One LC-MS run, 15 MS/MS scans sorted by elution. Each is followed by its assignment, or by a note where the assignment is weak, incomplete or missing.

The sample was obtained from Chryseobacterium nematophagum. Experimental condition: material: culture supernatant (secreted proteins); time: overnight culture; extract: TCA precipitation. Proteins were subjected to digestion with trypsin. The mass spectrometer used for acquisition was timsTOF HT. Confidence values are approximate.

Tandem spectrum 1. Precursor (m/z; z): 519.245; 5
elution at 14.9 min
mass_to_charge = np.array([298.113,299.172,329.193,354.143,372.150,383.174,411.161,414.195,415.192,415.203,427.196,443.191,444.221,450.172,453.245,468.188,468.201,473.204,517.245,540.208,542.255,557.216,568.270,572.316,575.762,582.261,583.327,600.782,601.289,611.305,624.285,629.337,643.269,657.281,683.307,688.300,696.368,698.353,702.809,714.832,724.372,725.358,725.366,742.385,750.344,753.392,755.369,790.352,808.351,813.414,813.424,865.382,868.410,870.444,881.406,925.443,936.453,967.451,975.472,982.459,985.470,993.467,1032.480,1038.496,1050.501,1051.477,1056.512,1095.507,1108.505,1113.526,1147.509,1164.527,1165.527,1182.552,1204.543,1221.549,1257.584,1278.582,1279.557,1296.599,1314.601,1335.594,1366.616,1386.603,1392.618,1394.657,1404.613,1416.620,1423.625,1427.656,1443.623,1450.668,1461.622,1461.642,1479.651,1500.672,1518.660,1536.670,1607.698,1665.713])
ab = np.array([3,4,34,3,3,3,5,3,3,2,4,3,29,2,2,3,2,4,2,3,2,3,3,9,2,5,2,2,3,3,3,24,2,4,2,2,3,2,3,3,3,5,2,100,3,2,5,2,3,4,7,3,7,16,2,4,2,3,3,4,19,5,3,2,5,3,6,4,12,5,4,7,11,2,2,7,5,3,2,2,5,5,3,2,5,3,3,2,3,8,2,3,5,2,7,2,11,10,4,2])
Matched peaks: nothing assigned
Proposed peptide: no confident match
Observed mass: 2591.189 Da

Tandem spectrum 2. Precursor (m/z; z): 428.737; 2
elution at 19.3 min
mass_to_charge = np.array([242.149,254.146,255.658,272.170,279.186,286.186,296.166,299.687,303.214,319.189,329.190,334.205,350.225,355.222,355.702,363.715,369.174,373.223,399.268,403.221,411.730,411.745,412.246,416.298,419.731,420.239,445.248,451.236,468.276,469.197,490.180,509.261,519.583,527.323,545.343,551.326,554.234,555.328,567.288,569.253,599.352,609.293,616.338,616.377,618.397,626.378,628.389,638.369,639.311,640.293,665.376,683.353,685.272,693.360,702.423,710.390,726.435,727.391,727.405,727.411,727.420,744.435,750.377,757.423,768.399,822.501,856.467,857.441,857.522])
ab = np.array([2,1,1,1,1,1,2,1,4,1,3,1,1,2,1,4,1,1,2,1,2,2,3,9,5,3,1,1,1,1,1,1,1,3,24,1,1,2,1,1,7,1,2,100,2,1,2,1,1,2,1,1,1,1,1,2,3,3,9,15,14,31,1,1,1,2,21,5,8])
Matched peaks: nothing assigned
Proposed peptide: not identified
Observed mass: 855.459 Da

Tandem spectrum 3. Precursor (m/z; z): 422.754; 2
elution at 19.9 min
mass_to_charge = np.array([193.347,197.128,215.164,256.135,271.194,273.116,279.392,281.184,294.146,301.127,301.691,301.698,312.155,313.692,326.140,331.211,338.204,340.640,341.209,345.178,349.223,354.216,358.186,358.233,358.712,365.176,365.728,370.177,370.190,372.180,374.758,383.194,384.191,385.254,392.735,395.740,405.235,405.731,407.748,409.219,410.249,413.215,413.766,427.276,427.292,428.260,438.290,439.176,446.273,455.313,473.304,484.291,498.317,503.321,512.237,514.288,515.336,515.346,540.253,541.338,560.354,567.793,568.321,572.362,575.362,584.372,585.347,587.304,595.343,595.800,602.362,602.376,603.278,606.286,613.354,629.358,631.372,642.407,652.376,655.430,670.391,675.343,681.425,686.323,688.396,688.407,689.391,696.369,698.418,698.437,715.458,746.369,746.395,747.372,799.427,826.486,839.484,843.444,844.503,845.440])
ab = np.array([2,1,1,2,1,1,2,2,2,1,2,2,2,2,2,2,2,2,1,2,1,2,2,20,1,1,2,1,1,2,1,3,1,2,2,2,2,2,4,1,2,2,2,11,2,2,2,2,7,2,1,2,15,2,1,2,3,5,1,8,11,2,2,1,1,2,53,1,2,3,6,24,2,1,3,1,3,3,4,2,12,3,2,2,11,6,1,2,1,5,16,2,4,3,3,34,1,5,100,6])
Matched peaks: y4 at 515.35; y5 +S at 602.38; y5++ at 301.69; y6 +L at 715.46; y6++ at 358.23; b5 at 514.29; b6 +R at 670.39; y3-NH3 at 427.28; y4-NH3 at 498.32; y5-NH3 at 585.35; y6-NH3 at 698.44; y6-H2O++ at 349.22; b3-H2O at 312.16; b4-H2O at 383.19; b6-H2O at 652.38; precursor at 844.50; SAIR internal at 428.26
Proposed peptide: ELSAIRR (fairly high, 85%)
Monoisotopic mass: 843.4926 Da; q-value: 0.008; Source protein: S-adenosylmethionine synthase (metK, A0A3M7LEA7); Protein positions: 155-161; Protein's organism: Chryseobacterium nematophagum; Observed mass: 843.493 Da; Residues the ladder does not order: A4-I5

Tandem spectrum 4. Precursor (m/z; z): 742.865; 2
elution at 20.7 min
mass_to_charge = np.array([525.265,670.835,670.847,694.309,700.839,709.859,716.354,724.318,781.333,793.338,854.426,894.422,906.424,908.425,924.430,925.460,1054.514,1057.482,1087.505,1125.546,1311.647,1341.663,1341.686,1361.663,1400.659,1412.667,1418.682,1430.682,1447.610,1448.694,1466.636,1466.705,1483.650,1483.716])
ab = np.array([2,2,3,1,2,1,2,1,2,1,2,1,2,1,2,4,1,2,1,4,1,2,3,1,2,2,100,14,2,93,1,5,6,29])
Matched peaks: nothing assigned
Proposed peptide: no confident match
Observed mass: 1483.715 Da

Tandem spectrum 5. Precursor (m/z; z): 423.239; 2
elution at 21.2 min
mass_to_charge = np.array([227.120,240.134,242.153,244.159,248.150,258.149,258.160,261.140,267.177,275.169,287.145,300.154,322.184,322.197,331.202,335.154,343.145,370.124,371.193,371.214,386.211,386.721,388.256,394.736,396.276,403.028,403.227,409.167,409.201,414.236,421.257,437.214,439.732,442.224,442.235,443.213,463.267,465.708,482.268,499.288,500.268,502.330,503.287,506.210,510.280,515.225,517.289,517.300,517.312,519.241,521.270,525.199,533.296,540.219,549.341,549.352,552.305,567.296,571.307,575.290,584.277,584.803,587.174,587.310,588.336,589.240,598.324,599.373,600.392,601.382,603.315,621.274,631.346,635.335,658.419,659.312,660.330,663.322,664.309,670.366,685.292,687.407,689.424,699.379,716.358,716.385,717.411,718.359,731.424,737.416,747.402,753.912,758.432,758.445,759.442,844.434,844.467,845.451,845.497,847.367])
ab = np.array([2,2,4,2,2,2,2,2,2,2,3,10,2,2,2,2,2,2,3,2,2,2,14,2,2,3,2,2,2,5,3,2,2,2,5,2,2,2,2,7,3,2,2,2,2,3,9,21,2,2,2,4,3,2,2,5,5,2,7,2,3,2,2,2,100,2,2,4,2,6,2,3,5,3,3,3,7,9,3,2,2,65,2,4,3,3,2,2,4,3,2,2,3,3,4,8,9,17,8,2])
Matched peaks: y2 +QK at 275.17; y3 +I at 388.26; y4 +E at 517.30; y5 +A at 588.34; y6 +V at 687.41; y7 +A at 758.45; b3 +SAV at 258.15; b6 +AEI at 571.31; b7 +Q at 699.38; y4-H2O at 499.29; y4-NH3 at 500.27; y7-NH3++ at 371.21; b3-H2O at 240.13; precursor-H2O++ at 414.24; IQ internal at 242.15; VAE internal at 300.15; EIQ internal at 371.19
Proposed peptide: SAVAEIQK (fairly high, 95%)
Monoisotopic mass: 844.4654 Da; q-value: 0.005; Observed mass: 844.463 Da; Residues the ladder does not order: none

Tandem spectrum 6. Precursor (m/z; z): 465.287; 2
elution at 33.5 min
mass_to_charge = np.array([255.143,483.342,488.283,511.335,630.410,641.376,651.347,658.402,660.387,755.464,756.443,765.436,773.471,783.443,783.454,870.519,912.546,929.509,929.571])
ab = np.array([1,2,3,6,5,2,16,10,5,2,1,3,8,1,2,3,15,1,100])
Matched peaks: nothing assigned
Proposed peptide: unknown
Observed mass: 928.559 Da

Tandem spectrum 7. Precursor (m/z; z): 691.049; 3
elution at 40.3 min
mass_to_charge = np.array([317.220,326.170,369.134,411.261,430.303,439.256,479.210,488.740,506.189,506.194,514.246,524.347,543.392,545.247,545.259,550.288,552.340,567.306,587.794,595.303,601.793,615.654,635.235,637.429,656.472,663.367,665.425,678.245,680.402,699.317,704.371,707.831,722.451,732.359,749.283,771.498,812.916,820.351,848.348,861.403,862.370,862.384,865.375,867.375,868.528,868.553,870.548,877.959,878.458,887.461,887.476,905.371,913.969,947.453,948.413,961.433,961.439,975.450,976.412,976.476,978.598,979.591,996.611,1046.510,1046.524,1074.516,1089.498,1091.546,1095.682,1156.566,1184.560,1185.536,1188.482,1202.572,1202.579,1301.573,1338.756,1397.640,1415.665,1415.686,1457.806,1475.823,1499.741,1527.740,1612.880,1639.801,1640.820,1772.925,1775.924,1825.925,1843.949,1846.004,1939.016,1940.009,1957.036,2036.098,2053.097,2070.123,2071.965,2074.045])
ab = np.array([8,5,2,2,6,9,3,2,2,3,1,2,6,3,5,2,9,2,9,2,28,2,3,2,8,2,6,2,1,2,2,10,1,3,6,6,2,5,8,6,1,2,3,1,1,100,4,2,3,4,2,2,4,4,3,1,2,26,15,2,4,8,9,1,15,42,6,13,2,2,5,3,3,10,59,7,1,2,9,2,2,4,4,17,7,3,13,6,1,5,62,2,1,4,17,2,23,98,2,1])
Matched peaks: nothing assigned
Proposed peptide: no reliable match
Observed mass: 2070.125 Da
Seems to contain ions of: LIAC[Carbamidomethyl]HHENVQPDILILGK (3+), giving y3 at 317.22; y4 at 430.30; b5 at 595.30; y6 at 656.47; b6 at 732.36; y7 at 771.50; b7 at 861.40; y8 at 868.55; b8 at 975.45; y9 at 996.61; b9 at 1074.52; y10 at 1095.68; b10 at 1202.57; y12 at 1338.76; y13 at 1475.82; b13 at 1527.74; y14 at 1612.88; b14 at 1640.82; y16 at 1843.95; y17 at 1957.04

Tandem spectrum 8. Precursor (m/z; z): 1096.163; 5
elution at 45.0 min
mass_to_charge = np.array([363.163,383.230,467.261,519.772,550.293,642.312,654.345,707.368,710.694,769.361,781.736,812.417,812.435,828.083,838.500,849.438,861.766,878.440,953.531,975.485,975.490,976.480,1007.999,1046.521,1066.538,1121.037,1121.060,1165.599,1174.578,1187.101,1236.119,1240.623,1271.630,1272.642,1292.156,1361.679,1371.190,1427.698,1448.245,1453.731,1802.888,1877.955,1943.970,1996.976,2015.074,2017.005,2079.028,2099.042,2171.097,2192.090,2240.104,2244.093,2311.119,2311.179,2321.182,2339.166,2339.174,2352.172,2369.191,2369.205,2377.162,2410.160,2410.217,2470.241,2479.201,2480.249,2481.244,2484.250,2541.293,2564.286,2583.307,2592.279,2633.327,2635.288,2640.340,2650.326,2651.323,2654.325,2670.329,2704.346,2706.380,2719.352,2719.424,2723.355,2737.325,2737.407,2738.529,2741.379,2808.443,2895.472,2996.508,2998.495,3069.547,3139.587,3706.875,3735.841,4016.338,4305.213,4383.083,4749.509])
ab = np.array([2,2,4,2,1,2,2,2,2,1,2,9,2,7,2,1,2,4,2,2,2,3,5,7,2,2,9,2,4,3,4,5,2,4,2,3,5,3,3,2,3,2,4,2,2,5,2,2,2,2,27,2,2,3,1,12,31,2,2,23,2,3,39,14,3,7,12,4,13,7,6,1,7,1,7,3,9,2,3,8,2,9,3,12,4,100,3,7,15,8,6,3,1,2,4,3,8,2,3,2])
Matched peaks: nothing assigned
Proposed peptide: unknown
Observed mass: 5475.779 Da

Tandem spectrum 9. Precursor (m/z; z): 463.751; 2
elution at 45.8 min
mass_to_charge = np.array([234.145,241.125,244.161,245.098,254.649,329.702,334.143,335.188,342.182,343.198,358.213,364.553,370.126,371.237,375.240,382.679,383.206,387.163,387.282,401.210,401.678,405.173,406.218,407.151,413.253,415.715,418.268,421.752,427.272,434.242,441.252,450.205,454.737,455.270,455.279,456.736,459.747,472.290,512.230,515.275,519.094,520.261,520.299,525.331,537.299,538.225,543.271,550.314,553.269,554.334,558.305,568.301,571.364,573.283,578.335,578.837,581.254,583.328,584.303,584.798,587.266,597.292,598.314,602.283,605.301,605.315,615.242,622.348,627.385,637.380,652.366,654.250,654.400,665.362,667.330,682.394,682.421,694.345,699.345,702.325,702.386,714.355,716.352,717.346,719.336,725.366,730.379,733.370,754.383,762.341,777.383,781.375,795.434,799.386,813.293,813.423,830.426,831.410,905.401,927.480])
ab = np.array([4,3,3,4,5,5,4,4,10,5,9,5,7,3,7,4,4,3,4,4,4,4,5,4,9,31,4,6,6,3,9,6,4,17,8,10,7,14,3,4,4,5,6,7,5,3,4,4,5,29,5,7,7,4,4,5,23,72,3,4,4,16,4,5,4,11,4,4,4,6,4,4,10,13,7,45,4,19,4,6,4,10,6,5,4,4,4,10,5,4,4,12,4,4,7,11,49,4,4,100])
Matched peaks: nothing assigned
Proposed peptide: no confident match
Observed mass: 925.487 Da

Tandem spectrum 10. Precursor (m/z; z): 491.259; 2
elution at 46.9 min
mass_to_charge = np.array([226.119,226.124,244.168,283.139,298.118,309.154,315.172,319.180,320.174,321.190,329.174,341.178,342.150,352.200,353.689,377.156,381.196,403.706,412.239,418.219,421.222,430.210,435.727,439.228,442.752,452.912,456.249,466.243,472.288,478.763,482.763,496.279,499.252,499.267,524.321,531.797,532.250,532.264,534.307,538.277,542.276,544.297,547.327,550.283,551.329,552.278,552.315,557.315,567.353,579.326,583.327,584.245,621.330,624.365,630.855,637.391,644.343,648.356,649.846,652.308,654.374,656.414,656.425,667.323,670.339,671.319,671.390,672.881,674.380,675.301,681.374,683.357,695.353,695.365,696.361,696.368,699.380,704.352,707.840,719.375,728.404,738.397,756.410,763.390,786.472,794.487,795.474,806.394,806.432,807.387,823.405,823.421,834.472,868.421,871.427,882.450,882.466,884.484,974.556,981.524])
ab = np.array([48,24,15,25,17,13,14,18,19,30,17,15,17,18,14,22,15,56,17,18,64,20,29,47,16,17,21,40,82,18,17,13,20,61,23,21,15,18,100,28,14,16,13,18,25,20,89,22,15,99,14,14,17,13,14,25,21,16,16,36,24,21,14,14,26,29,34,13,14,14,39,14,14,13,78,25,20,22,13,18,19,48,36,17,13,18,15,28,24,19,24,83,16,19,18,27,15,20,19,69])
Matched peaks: nothing assigned
Proposed peptide: no confident match
Observed mass: 980.503 Da

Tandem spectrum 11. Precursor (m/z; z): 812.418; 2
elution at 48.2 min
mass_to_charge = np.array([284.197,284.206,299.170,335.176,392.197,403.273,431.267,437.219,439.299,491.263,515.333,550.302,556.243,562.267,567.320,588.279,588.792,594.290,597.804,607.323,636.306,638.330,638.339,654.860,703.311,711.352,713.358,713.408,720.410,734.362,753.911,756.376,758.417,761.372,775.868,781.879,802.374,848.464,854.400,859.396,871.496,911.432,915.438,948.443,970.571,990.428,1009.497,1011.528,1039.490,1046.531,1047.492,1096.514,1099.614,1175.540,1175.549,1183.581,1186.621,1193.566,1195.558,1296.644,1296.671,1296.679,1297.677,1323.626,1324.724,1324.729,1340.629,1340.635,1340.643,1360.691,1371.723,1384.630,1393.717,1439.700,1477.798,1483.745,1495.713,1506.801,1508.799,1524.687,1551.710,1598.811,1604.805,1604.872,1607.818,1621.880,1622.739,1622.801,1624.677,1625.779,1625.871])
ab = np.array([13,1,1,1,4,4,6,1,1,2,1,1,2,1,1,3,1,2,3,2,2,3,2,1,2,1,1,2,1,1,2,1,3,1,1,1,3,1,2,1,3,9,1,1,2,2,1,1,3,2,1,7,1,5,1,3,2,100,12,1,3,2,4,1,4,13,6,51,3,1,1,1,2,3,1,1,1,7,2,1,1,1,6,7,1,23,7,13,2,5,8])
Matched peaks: nothing assigned
Proposed peptide: not identified
Observed mass: 1622.821 Da

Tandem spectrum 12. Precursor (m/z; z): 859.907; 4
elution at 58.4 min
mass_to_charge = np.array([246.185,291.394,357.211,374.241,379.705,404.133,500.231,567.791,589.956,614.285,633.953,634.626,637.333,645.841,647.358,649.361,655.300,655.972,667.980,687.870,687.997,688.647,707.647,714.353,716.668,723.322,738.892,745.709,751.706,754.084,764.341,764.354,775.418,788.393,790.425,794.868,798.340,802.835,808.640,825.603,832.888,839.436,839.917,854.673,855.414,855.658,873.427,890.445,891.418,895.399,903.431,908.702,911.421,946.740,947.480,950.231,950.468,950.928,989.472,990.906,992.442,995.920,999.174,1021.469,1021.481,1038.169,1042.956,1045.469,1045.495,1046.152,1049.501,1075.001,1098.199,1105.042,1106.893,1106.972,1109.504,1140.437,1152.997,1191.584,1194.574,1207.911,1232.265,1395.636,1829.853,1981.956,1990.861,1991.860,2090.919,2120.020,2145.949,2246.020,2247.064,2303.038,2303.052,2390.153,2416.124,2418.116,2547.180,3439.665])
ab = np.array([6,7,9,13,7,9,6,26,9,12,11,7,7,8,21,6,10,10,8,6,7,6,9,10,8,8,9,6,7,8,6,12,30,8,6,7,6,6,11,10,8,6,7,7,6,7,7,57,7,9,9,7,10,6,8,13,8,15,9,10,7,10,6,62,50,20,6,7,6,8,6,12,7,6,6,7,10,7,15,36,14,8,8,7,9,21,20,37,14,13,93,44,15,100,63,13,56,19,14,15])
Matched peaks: nothing assigned
Proposed peptide: none found
Observed mass: 3435.599 Da

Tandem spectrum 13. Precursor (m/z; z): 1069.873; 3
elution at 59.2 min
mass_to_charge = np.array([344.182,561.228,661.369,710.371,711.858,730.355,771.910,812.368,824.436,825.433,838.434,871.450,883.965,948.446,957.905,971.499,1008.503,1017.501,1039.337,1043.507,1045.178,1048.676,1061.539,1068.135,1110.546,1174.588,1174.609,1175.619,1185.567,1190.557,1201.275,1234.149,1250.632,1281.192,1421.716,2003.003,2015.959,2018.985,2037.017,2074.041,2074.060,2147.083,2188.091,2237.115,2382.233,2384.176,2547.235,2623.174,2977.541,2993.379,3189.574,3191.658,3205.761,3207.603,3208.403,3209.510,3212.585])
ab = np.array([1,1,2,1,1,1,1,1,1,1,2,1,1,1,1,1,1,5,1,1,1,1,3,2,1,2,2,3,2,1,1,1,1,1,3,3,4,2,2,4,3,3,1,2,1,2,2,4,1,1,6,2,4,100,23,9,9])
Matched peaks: y6 at 710.37; y8 +GA at 838.43; y13 at 1421.72; y20++ at 1017.50; y21 +I at 2147.08; b9 at 948.45; b10 +L at 1061.54; b11 +I at 1174.61; y11-H2O at 1175.62; y20-H2O at 2015.96; y20-H2O++ at 1008.50; b10-H2O at 1043.51; precursor at 3207.60
Proposed peptide: NYGGLENLSLIPGNVGTSPMQNIGAYGTEIK (low, 60%)
Observed mass: 3206.597 Da
Likely co-fragmented peptide: EGIHAQQKEPMIGVNQELAYFYPELFR (3+), giving y5 at 661.37; y6 at 824.44; y7 at 971.50; b18 at 2003.00; b19 at 2074.04; b20 at 2237.12; b21 at 2384.18; b22 at 2547.24

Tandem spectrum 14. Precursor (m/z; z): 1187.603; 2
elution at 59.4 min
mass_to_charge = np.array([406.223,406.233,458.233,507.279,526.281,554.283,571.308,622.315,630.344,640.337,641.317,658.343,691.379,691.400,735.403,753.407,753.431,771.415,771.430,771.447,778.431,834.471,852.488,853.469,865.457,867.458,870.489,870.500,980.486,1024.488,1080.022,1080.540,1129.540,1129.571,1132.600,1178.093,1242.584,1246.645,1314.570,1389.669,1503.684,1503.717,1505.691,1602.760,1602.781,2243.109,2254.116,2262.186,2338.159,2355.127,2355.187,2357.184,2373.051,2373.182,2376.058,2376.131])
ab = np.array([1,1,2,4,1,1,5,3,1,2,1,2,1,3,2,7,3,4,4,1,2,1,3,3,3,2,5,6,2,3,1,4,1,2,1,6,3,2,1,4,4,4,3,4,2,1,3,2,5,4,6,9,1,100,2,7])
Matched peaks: nothing assigned
Proposed peptide: unknown
Observed mass: 2373.191 Da
Seems to contain ions of: ITLNESIVNFDFDSSALTSTAK (2+), giving y4 at 406.23; y5 at 507.28; b5 at 571.31; b6 at 658.34; y7 at 691.40; b7 at 771.43; y8 at 778.43; y9 at 865.46; b8 at 870.49; y10 at 980.49; y12 at 1242.58; y15 at 1602.76

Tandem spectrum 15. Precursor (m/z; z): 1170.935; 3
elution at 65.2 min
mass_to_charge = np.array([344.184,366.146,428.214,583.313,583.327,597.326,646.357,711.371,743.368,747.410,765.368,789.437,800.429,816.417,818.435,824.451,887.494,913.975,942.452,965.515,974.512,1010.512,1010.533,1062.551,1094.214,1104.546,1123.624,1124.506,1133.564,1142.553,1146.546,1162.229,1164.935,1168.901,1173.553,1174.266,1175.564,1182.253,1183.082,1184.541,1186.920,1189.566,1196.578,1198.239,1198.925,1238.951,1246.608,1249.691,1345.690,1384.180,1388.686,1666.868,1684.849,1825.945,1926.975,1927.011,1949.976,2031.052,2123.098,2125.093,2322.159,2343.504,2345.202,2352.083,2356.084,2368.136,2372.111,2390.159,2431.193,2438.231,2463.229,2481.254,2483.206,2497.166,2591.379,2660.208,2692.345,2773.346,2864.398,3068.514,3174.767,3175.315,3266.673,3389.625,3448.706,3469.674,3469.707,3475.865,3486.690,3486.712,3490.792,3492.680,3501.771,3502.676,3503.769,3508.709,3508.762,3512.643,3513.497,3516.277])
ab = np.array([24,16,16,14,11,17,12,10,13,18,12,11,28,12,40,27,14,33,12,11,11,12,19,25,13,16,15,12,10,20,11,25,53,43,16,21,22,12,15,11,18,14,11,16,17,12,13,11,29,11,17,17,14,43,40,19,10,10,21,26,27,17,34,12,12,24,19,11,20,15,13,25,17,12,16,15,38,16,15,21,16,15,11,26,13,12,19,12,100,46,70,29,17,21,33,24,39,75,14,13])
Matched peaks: nothing assigned
Proposed peptide: none found
Observed mass: 3509.783 Da
Seems to contain ions of: NITLGFTAPTEAGNPVTPTTSNTTLWLNYSSIK (3+), giving y5 at 597.33; b6 at 646.36; y6 at 711.37; b8 at 818.44; y7 at 824.45; y8 at 1010.53; b17 at 1684.85; y16 at 1825.95; y17 at 1926.98; y19 at 2123.10; y25 at 2692.35; y29 at 3068.51